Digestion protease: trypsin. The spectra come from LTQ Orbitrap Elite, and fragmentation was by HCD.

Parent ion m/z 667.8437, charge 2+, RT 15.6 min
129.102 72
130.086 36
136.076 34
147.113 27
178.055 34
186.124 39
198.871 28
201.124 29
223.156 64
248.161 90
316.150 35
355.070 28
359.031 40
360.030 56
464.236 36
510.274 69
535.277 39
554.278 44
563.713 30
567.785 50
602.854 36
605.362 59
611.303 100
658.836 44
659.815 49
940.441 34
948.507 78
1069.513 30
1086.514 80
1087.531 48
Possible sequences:
1. LSDAGDKIASQ(deam)TK: low, 50%
2. LSDAGDKLASQ(deam)TK: low, 50%
The sequence fits with Ile and with Leu.
Ions assigned under the best match: 129.102 y1-H2O, 130.086 y1-NH3, 147.113 y1, 201.124 b2, 248.161 y2, 316.150 b3, 464.236 y4, 510.274 y10^2, 535.277 y5, 567.785 y11^2, 611.303 y12^2, 658.836 precursor-H2O^2, 948.507 y9, 1069.513 b11-H2O, 1087.531 b11